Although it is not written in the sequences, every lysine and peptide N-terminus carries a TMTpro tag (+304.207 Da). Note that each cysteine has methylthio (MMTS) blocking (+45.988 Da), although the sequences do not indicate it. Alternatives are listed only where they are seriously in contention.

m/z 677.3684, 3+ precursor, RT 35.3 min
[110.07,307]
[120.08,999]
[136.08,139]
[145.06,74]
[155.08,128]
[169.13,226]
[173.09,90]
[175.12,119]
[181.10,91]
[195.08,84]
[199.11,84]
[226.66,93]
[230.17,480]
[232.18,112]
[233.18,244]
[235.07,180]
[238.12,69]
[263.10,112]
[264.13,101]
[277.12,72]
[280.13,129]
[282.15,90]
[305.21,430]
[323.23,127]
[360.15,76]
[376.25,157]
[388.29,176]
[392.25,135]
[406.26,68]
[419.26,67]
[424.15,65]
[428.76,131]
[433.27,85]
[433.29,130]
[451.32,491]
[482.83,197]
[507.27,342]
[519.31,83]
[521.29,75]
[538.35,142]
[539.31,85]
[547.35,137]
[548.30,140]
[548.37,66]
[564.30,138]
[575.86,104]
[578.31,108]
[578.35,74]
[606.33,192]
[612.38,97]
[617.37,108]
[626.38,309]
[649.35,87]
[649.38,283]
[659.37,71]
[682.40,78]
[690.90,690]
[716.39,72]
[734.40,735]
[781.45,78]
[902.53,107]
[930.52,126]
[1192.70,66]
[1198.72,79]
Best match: QKVEGTEPTTAFN
Probability: 0.99
Formula: C77[13C]14H146N18[15N]4O29
Theoretical neutral mass: 2029.0977 Da
Error: -7.1 ppm
Matched intensity: 31%
Cleavages seen: 8 of 12
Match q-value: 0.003
Protein match: Nucleolin (NCL, P19338)
Location: 296-308
Protein's organism: Homo sapiens
Order taken from the database: P8-A11, F12-N13
Peak identities: 280.13: y2 +FN | 433.27: b1 +Q | 433.29: b2²⁺ +K | 482.83: b3²⁺ +V | 547.35: b4²⁺ +E | 575.86: b5²⁺ +G | 626.38: b6²⁺ +T | 690.90: b7²⁺ +E | 263.10: y2-NH3 | 617.37: b6-H2O²⁺ | 120.08: imm F | 305.21: tag ion

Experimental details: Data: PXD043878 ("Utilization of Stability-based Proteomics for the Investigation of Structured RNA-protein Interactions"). The origin of the sample is Homo sapiens. Experimental condition: strain: LNCaP; material: nuclear lysate. Digestion was done with trypsin. The instrument in this experiment was Orbitrap Exploris 480; ions were fragmented by HCD.